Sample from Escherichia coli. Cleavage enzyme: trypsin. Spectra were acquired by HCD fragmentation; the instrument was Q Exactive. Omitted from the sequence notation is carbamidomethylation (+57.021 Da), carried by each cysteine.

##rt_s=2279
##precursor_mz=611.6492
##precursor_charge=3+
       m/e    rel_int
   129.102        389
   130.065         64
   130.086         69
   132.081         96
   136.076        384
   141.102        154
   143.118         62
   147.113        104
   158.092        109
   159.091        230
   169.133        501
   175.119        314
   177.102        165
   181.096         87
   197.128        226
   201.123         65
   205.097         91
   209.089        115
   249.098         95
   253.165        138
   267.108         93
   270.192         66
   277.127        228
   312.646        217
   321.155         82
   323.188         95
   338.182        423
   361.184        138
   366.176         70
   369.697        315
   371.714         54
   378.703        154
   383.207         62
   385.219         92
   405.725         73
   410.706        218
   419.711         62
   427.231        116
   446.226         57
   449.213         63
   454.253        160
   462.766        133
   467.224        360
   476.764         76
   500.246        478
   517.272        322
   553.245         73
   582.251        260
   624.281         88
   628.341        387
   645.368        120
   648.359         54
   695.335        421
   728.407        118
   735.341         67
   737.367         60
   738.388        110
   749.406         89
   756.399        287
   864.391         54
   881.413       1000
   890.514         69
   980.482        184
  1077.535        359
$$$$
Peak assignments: 136.076 is imm Y, 158.092 is y1-17, 159.091 is imm W, 169.133 is PV-28 internal, 175.119 is y1, 197.128 is PV internal, 253.165 is b2-17, 270.192 is b2, 321.155 is y2-17, 338.182 is y2, 369.697 is b6-18(2+), 378.703 is b6(2+), 383.207 is PVW internal, 385.219 is b3, 427.231 is b7(2+), 449.213 is y3-18, 467.224 is y3, 476.764 is b8(2+), 500.246 is b4, 582.251 is y4, 628.341 is b5, 695.335 is y5, 728.407 is a6, 738.388 is b6-18, 756.399 is b6, 864.391 is y6-17, 881.413 is y6, 980.482 is y7, 1077.535 is y8
Putative peptide: LRDDKQPVWLDEYR (near certain)
Formula: C82H125N23O25
Precursor error: +2.2 ppm
Backbone bonds with an ion: 12 of 13
Protein: NADH-quinone oxidoreductase subunit F (nuoF, P31979)
Position in protein: 17-30
Observed mass: 1831.926 Da
Residues whose order the peaks leave open: L1-R2